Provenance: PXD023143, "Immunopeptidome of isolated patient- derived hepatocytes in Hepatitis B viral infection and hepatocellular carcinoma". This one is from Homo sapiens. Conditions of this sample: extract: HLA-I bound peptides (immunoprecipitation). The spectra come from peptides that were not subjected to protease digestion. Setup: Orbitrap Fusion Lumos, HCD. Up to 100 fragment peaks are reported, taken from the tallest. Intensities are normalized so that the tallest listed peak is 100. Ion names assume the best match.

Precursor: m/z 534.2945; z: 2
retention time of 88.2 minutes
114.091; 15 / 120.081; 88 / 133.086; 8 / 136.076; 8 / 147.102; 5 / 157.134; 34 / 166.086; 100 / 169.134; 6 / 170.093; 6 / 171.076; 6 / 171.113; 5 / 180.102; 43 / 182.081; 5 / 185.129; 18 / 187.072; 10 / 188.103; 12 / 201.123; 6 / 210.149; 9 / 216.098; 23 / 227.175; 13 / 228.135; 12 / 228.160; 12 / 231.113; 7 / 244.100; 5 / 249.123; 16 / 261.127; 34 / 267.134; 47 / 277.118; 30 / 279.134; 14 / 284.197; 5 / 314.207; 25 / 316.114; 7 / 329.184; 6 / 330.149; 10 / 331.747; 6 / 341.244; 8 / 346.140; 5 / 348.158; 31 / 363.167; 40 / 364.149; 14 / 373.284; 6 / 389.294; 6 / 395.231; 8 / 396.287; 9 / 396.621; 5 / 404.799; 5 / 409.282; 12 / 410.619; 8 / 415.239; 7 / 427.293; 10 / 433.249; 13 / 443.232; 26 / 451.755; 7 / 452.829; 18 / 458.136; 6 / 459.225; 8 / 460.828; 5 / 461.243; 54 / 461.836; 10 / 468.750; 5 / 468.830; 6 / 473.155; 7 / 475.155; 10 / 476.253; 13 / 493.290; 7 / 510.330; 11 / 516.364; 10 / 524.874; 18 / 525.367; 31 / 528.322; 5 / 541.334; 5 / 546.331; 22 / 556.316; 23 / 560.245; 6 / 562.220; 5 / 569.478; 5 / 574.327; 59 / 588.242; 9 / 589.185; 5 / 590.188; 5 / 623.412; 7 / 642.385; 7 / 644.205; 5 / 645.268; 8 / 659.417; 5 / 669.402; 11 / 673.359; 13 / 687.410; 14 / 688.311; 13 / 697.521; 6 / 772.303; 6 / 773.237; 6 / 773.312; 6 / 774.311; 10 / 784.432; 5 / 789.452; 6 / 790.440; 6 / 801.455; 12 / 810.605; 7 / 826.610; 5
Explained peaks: 120.081 imm F, 166.086 y1+, 188.103 internal NT-CO, 201.123 internal SL, 216.098 internal NT, 227.175 internal LI, 228.135 internal IN, 249.123 y2-H2O+, 261.127 b2+, 267.134 y2+, 314.207 internal SLI, 329.184 internal INT, 330.149 b3-H2O+, 348.158 b3+, 363.167 y3-H2O+, 364.149 y3-NH3+, 427.293 internal SLII, 433.249 a4+, 443.232 b4-H2O+, 461.243 b4+, 476.253 y4-H2O+, 510.330 b5-CH4SO+, 546.331 a5+, 556.316 b5-H2O+, 574.327 b5+, 623.412 b6-CH4SO+, 659.417 a6+, 669.402 b6-H2O+, 687.410 b6+, 784.432 b7-NH3+, 789.452 y7-H2O+, 790.440 y7-NH3+, 801.455 b7+
Shortlist:
1. LM[Oxidation]SLIINTF (prob. 99%)
Modified residues: oxidation on M2
Elemental formula: C49H82N10O14S
Mass error: +1.1 ppm